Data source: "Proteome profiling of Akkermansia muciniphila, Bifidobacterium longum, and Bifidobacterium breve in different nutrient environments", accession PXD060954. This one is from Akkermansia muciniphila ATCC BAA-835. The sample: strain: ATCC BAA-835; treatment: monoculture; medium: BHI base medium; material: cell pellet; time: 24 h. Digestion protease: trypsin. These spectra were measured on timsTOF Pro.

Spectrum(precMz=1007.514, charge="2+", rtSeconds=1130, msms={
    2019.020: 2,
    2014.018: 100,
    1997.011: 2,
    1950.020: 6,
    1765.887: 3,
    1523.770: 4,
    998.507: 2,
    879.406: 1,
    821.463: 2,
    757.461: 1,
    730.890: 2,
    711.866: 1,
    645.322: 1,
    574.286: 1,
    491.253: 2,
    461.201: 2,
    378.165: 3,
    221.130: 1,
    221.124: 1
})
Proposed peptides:
  TFEITATDDAKPM[Oxidation]VLAFK (high)
PTMs: oxidation on M13
Calculated mass: 2013.0129 Da
From protein: Elongation factor G (fusA, B2UMU2)
Position in protein: 321-338
Protein's organism: Akkermansia muciniphila
Ions assigned: 221.130 a2 | 378.165 b3 | 491.253 b4 | 574.286 b5-H2O | 645.322 b6-H2O | 711.866 y13++ | 757.461 y7-CH4SO | 821.463 y7 | 879.406 b8 | 998.507 p-H2O++ | 1523.770 y14 | 1765.887 y16 | 2014.018 p